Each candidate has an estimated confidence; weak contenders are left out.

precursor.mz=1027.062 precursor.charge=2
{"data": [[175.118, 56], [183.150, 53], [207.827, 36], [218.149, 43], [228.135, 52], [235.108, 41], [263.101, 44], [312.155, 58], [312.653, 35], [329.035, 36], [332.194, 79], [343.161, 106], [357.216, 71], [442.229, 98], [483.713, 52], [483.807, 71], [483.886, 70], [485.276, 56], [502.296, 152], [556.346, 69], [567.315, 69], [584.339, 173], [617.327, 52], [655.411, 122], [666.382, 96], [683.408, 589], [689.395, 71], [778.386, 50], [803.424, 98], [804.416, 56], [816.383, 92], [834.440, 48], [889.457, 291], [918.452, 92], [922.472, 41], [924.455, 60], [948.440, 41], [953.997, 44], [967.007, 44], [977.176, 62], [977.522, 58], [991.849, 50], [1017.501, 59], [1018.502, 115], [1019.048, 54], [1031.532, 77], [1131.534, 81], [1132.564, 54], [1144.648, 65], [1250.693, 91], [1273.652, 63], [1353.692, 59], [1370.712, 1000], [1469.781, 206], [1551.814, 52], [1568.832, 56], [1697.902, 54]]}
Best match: KIDQVVPEIIDSVDGLNAK, 99%
Modifications: none | Bonds covered: 13 of 18 | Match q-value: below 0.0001 | Stretches of unproven order: K1-D3, E8-I9, S12-V13, G15-L16
Labelled peaks:
218.149 y2
332.194 y3
502.296 y5
617.327 y6
803.424 y8
918.452 y9
1031.532 y10
1273.652 y12
1370.712 y13
1469.781 y14
1568.832 y15
357.216 b3
485.276 b4
584.339 b5
683.408 b6
1250.693 b11
1551.814 b14
953.997 b18^2+
1353.692 y13-NH3
567.315 b5-NH3
666.382 b6-NH3
556.346 a5
655.411 a6
228.135 QV internal
343.161 DQV internal
442.229 DQVV internal

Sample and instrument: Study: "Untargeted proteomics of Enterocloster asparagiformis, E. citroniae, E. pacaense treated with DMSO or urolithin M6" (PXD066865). Experimental condition: material: cell lysate; treatment: vehicle (DMSO); time: 4 h. Peptides were generated by digestion with trypsin. Mass spectrometer: Orbitrap Fusion.